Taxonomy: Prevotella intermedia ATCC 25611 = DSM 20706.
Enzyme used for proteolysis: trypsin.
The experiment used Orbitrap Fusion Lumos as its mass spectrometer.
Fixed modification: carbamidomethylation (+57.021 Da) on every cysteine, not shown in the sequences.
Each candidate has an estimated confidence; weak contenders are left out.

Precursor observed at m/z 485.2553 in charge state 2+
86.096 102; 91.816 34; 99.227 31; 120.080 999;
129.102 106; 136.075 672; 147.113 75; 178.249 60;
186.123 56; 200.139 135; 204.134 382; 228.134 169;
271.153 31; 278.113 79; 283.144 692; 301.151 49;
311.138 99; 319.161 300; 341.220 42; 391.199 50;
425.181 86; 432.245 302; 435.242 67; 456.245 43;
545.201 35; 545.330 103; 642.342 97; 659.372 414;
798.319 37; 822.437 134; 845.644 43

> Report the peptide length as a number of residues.
Residue count: 8.

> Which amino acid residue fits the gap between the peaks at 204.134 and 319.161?
Subtraction gives 115.027, which matches the residue mass of aspartate (D) (115.027).

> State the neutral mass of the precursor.
968.496 Da, found by subtracting 1.00728 from the m/z and multiplying the difference by 2.

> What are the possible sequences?
FYNIIDGK
Confidence: very high

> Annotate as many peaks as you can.
immonium L/I	86.10
immonium F	120.08
y1-H2O	129.10
immonium Y	136.08
y1	147.11
y2-H2O	186.12
NI-CO internal	200.14
y2	204.13
NI internal	228.13
YN internal	278.11
a2	283.14
y3-H2O	301.15
b2	311.14
y3	319.16
NII internal	341.22
YNI internal	391.20
b3	425.18
y4	432.25
NIID internal	456.25
y5	545.33
y6-NH3	642.34
y6	659.37
y7	822.44

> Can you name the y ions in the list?
y1, y2, y3, y4, y5, y6 and y7.

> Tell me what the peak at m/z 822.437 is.
The ion y7 accounts for m/z 822.437: the last 7 residues (YNIIDGK), charge 1+.

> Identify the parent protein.
TonB-dependent receptor (CUB97_05150, A0A2M8M922), residues 468 to 475; the same sequence is also encoded elsewhere (other genes: 6).

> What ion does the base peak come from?
At m/z 120.080: immonium F, corresponding to the immonium ion of phenylalanine.